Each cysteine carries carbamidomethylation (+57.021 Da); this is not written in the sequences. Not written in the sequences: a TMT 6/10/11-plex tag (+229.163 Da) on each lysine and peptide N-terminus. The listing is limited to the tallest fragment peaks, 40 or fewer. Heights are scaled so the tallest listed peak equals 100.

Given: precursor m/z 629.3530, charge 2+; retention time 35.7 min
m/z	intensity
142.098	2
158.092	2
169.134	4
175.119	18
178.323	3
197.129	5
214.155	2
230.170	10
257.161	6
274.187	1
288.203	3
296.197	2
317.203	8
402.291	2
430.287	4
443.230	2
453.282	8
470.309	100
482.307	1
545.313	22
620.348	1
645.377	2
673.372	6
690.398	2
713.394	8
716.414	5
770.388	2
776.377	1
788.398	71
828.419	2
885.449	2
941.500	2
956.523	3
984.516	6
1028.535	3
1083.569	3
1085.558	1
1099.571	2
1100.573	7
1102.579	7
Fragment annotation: 158.092 (y_1-NH3), 169.134 (PV-CO internal), 175.119 (y_1), 197.129 (PV internal), 230.170 (tag ion), 257.161 (y_2-NH3), 274.187 (y_2), 296.197 (PVV internal), 317.203 (b_1), 402.291 (a_2), 430.287 (b_2), 453.282 (y_4-NH3), 470.309 (y_4), 545.313 (b_3), 620.348 (precursor-H2O²⁺), 645.377 (a_4), 673.372 (b_4), 713.394 (y_6), 770.388 (b_5-H2O), 788.398 (b_5), 828.419 (y_7), 885.449 (b_6), 941.500 (y_8), 956.523 (a_7), 984.516 (b_7)
Likeliest peptide: SLDQDPVVR (prob. 99%)
Calculated monoisotopic mass: 1256.6928 Da | Precursor error: -1.0 ppm | Matched intensity: 87% | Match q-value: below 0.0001 | Species: Homo sapiens | Observed mass: 1256.691 Da

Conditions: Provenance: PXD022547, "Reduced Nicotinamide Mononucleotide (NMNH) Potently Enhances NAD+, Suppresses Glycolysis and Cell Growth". The origin of the sample is Homo sapiens. The sample: material: cultured cells. The proteins were cleaved with trypsin. The fragmentation method was HCD, and the measurements were made on Orbitrap Fusion Lumos.